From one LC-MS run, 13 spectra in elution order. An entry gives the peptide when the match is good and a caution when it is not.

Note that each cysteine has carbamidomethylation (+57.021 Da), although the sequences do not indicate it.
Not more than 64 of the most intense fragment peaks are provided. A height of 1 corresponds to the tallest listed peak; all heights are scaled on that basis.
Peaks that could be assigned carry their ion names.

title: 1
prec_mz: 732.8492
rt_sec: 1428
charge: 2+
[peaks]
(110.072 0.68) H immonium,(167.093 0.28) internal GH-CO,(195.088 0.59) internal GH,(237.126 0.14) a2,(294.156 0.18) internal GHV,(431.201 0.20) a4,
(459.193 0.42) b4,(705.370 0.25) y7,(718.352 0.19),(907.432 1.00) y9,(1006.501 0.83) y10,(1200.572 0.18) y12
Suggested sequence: TYGHVSDGMIASAR
Certainty: 90%
Elemental formula: C61H97N19O21S | Share of listed intensity explained: 96% | Backbone bonds with an ion: 4 of 13 | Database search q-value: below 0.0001

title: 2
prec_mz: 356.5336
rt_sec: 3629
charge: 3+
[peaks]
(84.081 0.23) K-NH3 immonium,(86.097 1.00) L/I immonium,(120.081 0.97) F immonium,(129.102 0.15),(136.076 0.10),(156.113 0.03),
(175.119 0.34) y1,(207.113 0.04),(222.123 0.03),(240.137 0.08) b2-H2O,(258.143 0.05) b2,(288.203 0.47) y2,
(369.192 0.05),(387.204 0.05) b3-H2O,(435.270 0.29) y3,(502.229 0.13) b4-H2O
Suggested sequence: EKFDLFLR
Certainty: 65%
Alternative assignments: EKFDIFLR 30%
Leucine and isoleucine cannot be told apart here.

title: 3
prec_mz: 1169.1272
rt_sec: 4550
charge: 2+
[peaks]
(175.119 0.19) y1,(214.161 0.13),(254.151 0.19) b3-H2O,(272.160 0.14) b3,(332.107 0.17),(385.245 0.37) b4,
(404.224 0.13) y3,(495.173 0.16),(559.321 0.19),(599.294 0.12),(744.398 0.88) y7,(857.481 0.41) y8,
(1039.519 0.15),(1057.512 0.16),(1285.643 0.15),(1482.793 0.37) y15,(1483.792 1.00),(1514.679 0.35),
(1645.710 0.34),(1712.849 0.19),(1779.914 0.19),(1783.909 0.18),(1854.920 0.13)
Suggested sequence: VTALVAANDPATGAIDLPGSVQTR
Certainty: 90%
Elemental formula: C100H169N29O35 | Share of listed intensity explained: 43% | Backbone bonds with an ion: 7 of 23 | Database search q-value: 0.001

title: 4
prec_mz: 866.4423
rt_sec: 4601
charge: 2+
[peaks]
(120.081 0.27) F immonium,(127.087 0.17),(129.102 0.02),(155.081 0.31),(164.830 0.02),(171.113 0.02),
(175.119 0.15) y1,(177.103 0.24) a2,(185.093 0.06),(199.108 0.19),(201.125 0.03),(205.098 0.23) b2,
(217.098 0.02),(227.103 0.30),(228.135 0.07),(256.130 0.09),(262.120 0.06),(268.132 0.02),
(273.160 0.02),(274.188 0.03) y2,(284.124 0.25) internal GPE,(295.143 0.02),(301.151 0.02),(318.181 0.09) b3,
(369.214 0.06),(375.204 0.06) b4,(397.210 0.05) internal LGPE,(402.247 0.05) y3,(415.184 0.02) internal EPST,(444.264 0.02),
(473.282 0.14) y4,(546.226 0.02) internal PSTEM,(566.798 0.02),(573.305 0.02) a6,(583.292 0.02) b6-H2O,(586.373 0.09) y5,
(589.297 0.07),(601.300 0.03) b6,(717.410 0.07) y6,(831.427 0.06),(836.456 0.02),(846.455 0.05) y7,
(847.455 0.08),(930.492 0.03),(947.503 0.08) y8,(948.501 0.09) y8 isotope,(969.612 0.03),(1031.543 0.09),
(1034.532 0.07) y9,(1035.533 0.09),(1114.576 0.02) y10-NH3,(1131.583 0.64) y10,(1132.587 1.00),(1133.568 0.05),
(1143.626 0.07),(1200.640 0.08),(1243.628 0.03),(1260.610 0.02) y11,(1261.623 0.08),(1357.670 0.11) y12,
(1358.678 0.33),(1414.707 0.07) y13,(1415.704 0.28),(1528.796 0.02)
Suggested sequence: GFLGPEPSTEMIAQVR
Certainty: 99%
Elemental formula: C76H122N20O24S | Share of listed intensity explained: 43% | Backbone bonds with an ion: 14 of 15 | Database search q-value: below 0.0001

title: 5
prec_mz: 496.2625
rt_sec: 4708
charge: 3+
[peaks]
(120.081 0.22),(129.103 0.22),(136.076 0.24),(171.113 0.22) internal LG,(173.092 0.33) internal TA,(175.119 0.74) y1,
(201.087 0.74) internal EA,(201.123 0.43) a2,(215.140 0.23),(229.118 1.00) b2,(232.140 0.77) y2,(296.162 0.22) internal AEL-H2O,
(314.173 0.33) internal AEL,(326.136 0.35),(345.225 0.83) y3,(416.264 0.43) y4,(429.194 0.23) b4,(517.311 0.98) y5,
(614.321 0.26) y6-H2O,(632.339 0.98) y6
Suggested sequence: VEAELAELDTALGR
Certainty: 99%
Elemental formula: C63H107N17O24 | Share of listed intensity explained: 87% | Backbone bonds with an ion: 8 of 13 | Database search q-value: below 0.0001

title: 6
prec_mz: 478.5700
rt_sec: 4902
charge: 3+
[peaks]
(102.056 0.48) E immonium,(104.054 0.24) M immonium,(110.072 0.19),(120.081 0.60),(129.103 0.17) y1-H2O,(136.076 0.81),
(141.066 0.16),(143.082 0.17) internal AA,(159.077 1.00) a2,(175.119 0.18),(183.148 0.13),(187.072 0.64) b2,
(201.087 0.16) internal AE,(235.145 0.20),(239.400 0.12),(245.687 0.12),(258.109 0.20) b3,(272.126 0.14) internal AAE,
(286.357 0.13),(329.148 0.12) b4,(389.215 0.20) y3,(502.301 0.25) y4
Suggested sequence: DAAAEMTELLNQK
Certainty: 90%
Elemental formula: C59H100N16O23S | Share of listed intensity explained: 59% | Backbone bonds with an ion: 5 of 12 | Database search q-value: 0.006

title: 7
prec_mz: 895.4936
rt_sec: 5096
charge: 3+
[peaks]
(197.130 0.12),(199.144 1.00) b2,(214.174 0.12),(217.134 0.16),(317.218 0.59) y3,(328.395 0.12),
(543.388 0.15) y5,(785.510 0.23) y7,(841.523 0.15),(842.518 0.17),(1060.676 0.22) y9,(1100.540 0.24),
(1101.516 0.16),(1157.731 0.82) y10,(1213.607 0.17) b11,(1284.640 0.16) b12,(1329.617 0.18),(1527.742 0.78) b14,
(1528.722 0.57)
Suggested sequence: VVTDEEARAELANEPFKLELIGLK
Certainty: 90%
Elemental formula: C120H198N30O39 | Share of listed intensity explained: 67% | Backbone bonds with an ion: 8 of 23 | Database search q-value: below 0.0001

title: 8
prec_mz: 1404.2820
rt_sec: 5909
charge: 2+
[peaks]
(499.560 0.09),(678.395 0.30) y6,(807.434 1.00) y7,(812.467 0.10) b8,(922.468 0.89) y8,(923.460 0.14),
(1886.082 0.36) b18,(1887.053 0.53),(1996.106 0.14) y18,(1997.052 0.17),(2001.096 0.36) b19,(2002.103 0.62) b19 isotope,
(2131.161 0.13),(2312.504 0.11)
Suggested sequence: VIFGPAARPLPQLPITVDDEGYLVAR
Certainty: 60%
Alternative assignments: none of these 40%

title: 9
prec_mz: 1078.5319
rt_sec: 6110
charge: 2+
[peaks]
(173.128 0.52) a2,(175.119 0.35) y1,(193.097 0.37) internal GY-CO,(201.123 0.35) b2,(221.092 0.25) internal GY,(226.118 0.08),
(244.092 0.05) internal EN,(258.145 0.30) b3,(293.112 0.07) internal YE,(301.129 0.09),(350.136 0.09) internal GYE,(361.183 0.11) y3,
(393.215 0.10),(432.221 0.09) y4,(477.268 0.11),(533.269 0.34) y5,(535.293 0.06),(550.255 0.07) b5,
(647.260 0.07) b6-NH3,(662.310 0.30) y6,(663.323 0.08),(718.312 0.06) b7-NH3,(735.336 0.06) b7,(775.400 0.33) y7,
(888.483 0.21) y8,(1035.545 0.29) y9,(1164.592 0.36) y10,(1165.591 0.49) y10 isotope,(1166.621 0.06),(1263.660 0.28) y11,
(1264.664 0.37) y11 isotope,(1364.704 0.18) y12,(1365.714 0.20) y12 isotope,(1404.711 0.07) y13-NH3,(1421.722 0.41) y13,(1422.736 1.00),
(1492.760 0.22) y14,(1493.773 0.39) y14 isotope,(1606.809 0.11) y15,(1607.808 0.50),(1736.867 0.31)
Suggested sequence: SIGYENAGTVEFLLETAGER
Certainty: 99%
Elemental formula: C94H146N24O34 | Share of listed intensity explained: 75% | Backbone bonds with an ion: 16 of 19 | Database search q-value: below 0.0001

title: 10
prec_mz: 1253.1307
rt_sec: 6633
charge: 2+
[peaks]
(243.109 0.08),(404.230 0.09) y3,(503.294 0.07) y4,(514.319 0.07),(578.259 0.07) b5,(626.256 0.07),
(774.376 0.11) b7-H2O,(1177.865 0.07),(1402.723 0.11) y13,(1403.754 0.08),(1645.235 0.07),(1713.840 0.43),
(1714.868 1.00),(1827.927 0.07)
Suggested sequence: STQNFTLPDVGEGLTEAEIVAWK
Certainty: 60%
Alternative assignments: none of these 40%

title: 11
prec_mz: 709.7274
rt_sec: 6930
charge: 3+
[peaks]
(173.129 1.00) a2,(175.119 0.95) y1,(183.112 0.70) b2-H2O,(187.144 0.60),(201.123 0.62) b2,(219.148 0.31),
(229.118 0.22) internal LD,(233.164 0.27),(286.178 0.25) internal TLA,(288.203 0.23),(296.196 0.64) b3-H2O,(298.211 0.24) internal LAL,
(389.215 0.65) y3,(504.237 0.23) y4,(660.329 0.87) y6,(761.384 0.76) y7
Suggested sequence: VTLALLDRLEELTGVDVDR
Certainty: 90%
Elemental formula: C92H159N25O32 | Share of listed intensity explained: 83% | Backbone bonds with an ion: 6 of 18 | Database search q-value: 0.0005

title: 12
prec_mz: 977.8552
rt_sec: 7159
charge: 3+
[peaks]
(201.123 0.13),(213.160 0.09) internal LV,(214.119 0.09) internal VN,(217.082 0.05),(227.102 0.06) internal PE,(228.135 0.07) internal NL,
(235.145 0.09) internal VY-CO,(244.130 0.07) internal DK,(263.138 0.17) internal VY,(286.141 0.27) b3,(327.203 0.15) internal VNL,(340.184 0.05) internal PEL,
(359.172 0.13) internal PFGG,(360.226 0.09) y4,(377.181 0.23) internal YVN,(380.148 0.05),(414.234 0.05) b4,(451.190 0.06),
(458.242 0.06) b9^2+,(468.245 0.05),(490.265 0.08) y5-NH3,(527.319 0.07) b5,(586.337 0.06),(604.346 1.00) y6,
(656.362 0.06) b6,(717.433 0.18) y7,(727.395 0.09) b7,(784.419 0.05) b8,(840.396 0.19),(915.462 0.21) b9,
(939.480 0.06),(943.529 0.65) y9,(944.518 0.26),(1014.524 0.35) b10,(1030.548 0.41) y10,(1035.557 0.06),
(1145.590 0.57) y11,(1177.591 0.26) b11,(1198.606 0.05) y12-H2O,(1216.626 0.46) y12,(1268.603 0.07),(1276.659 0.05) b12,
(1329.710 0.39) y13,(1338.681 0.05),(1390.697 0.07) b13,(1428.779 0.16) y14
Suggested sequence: VADKIEAGMVYVNLVLADSPELPFGGVK
Certainty: 99%
Elemental formula: C134H215N31O40S | Share of listed intensity explained: 86% | Backbone bonds with an ion: 20 of 27 | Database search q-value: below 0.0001

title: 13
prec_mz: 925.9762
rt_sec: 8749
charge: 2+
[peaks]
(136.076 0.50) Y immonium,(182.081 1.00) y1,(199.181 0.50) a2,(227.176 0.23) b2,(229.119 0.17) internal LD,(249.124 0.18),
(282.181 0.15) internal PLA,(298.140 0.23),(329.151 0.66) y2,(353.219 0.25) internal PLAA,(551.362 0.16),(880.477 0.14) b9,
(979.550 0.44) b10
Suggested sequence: LLDGEPLAAVVDTVEFY
Certainty: 90%
Elemental formula: C86H131N17O28 | Share of listed intensity explained: 87% | Backbone bonds with an ion: 5 of 16 | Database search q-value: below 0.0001

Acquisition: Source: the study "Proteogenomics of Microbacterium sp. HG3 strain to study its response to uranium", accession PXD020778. This one is from Microbacterium sp. Recorded for this sample: strain: HG3. Proteins were subjected to digestion with trypsin. Source instrument: Q Exactive HF.